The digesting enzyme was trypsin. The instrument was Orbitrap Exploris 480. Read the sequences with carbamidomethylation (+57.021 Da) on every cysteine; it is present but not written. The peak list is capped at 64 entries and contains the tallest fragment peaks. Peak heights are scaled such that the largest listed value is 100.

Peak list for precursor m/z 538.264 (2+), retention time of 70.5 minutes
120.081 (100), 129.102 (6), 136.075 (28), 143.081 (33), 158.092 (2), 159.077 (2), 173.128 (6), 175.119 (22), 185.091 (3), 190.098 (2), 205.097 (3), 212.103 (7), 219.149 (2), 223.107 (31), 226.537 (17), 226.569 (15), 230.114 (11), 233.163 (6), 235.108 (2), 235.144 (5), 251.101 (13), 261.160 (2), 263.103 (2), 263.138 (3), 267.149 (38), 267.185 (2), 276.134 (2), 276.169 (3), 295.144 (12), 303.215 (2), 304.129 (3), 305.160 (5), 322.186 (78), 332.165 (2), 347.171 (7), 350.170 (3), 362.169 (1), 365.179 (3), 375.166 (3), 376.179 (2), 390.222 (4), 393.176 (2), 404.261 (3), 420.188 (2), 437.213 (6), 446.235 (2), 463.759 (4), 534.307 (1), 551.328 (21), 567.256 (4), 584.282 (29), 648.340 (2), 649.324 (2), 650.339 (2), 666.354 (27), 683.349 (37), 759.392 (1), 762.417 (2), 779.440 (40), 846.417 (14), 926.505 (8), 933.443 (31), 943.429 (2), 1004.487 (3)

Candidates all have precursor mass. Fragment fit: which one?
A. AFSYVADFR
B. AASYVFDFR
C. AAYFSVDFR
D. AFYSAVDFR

Answer: B

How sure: 99%
Identified fragments: [(120.08, "immonium F"), (322.19, "y2"), (683.35, "y5"), (143.08, "b2"), (223.11, "SY-28 internal"), (933.44, "y7"), (584.28, "y4"), (136.08, "immonium Y"), (175.12, "y1"), (846.42, "y6"), (251.10, "SY internal"), (230.11, "b3"), (212.10, "b3-18"), (437.21, "y3"), (305.16, "y2-17"), (235.14, "YV-28 internal"), (567.26, "y4-17"), (375.17, "b4-18"), (365.18, "a4"), (263.14, "YV internal"), (350.17, "SYV internal"), (1004.49, "y8"), (159.08, "AS internal"), (158.09, "y1-17"), (235.11, "FD-28 internal"), (263.10, "FD internal"), (393.18, "b4"), (420.19, "y3-17"), (362.17, "VFD internal")]